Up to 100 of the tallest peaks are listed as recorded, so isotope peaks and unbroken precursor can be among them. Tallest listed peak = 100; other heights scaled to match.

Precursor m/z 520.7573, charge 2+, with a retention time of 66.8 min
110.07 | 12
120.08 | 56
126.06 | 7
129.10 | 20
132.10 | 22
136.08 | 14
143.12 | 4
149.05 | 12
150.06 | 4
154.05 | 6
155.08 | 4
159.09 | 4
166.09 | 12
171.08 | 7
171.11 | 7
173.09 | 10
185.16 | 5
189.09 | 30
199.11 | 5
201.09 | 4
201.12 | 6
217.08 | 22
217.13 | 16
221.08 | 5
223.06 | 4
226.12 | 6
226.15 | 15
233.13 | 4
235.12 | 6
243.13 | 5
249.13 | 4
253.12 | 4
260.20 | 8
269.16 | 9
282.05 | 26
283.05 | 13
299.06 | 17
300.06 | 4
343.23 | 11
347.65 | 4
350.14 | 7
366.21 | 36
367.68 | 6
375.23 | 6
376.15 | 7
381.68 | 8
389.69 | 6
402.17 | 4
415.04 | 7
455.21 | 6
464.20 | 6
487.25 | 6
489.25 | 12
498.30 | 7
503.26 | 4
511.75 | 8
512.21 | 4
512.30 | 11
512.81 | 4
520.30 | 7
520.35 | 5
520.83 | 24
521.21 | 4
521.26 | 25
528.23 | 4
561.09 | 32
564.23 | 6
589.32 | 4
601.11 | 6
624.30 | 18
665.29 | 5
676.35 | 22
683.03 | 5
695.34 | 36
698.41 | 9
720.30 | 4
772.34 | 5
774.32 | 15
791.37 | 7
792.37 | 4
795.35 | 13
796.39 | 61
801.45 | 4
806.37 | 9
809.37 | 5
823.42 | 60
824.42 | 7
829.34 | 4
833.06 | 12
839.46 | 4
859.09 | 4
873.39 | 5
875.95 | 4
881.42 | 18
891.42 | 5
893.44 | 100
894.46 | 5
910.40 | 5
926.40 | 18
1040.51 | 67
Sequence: FPTAEEPHL (prob. 0.99)
PTMs: none; Intensity explained: 37%; Backbone bonds with an ion: 7 of 8; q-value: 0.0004; Organism: Homo sapiens; Measured neutral mass: 1039.500 Da
Peak annotations: 110.07: imm(H), 120.08: imm(F), 132.10: y1, 217.13: a2, 269.16: y2, 366.21: y3, 389.69: y7-H2O++, 455.21: b8++, 511.75: parent-H2O++, 528.23: int(PTAEE), 624.30: y5, 695.34: y6, 796.39: y7, 893.44: y8, 1040.51: parent

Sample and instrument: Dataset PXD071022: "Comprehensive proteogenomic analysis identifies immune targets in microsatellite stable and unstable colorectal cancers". This sample is of Homo sapiens origin. Sample conditions: material: primary tumor tissue (large intestine); clinical group: colorectal adenocarcinoma; extract: HLA class I peptides (W6/32 immunoprecipitation). No protease was used to prepare these peptides. The spectra were recorded on Orbitrap Ascend.